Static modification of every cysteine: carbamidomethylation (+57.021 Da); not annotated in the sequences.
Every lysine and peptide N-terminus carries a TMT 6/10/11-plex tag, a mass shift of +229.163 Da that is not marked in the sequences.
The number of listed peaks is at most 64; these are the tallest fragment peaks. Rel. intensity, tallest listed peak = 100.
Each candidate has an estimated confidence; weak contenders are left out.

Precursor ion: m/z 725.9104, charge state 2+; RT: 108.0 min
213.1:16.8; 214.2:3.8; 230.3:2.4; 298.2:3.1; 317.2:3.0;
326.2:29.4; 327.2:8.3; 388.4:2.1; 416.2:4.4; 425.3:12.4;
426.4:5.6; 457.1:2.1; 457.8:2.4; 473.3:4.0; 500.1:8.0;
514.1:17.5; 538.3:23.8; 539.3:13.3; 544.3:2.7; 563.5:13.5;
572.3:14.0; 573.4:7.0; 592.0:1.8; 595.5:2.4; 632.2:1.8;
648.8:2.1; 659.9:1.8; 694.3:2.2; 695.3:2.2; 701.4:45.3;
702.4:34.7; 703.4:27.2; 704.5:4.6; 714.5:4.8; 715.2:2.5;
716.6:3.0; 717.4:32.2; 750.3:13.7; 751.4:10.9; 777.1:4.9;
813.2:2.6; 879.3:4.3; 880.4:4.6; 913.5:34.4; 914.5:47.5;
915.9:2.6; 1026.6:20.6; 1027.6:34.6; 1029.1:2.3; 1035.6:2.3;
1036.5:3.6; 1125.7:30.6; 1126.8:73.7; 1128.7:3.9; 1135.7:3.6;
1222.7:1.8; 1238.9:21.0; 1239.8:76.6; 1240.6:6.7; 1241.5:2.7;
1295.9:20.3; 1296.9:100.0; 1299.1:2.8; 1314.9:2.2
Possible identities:
  SVGVEPDIVLGH	almost certain
Molecular formula: C62[13C]4H108N15[15N]O20
Theoretical neutral mass: 1449.8030 Da
Intensity explained: 34%
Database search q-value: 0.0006
Source protein: Narbonolide/10-deoxymethynolide synthase PikA1 (PAPYR_8948, A0ABQ8U9J5)
Species: Paratrimastix pyriformis
Cleavage: one end was not made by the enzyme
Interpreted peaks:
213.1	y2+
326.2	y3+
425.3	y4+
538.3	y5+
750.3	y7+
879.3	y8+
1035.6	y10+
317.2	b1+
416.2	b2+
473.3	b3+
572.3	b4+
701.4	b5+
913.5	b7+
1026.6	b8+
1125.7	b9+
1238.9	b10+
1295.9	b11+
388.4	a2+
573.4	b4+ isotope

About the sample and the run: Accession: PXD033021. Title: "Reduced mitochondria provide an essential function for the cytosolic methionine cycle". Biological source: Paratrimastix pyriformis. The sample: material: cells; tmt channels: differential centrifugation subcellular fractions (LOPIT). Cleaved with trypsin. Measured on Orbitrap Fusion (CID). Low-resolution MS/MS; allow 0.5 m/z on fragment masses.